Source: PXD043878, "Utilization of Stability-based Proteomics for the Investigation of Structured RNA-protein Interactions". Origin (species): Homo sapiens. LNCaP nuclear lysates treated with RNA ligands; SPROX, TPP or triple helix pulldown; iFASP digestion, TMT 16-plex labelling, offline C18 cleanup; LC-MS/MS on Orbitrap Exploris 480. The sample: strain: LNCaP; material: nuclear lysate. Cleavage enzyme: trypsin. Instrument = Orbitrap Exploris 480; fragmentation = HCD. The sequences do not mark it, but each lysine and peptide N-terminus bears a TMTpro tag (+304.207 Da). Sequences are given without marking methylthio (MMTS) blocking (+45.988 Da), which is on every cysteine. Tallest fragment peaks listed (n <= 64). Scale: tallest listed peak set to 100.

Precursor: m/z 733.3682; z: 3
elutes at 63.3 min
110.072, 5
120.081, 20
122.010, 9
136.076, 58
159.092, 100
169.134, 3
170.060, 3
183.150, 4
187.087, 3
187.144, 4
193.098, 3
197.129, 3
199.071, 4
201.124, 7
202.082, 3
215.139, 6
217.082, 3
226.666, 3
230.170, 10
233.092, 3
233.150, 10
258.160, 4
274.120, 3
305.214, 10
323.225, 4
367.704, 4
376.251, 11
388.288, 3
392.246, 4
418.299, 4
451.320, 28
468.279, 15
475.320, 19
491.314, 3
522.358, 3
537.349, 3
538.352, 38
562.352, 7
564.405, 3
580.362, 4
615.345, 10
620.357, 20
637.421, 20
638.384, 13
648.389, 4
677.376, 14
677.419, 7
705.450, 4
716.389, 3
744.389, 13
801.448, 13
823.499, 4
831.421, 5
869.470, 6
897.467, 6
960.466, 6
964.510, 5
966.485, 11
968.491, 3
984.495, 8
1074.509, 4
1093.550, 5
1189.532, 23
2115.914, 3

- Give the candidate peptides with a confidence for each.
  YFESENDWWVSK - 0.99

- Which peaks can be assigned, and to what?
  120.081 imm F
136.076 imm Y
159.092 imm W
199.071 int(ES-18)
217.082 int(ES)
305.214 whole tag
451.320 y1
468.279 b1
538.352 y2
615.345 b2
637.421 y3
716.389 a3
744.389 b3
823.499 y4
831.421 b4
960.466 b5
1074.509 b6
1189.532 b7